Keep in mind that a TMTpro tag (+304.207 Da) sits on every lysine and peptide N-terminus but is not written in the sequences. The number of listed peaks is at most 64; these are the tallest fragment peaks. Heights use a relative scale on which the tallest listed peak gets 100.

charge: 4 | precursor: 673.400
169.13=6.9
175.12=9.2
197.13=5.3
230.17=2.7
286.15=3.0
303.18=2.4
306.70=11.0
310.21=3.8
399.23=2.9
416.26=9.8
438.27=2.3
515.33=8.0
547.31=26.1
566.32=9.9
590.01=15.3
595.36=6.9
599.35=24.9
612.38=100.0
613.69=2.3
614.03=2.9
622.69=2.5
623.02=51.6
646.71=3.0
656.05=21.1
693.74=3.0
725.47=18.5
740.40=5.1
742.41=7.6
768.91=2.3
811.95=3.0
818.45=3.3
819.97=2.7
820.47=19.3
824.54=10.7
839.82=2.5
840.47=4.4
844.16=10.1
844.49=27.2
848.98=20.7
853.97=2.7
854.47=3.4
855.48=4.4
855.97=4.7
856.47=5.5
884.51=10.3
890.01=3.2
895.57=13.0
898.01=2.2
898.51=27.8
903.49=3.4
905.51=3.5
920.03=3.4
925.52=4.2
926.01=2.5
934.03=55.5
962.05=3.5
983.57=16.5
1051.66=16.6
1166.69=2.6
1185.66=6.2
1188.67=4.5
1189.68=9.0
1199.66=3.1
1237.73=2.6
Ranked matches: {"TTRKEQTADGVAVIPVLQR": 0.99}
Modified residues: only the fixed ones | Backbone bonds with an ion: 12 of 18 | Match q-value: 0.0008 | Protein: ADP-sugar pyrophosphatase (NUDT5, Q9UKK9) | Position in protein: 52-70 | Stretches of unproven order: T1-T7
Peak assignments: 175.12 y1, 303.18 y2, 416.26 y3, 515.33 y4, 612.38 y5, 306.70 y5++, 725.47 y6, 824.54 y7, 895.57 y8, 1051.66 y10, 1166.69 y11, 1237.73 y12, 820.47 b9++, 547.31 b9+++, 848.98 b10++, 566.32 b10+++, 898.51 b11++, 599.35 b11+++, 934.03 b12++, 623.02 b12+++, 983.57 b13++, 656.05 b13+++, 693.74 b14+++, 286.15 y2-NH3, 399.23 y3-NH3, 595.36 y5-NH3, 811.95 b9-NH3++, 840.47 b10-NH3++, 890.01 b11-NH3++, 925.52 b12-NH3++, 169.13 int PV-CO, 197.13 int PV, 310.21 int VIP, 438.27 int PVLQ

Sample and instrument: The sample comes from Homo sapiens. Sample conditions: strain: HAP1; material: cells; genotype: MTHFD1 K56R; extract: BFP pulldown. Proteins were cut into peptides with trypsin. Instrument: Orbitrap Fusion Lumos, HCD.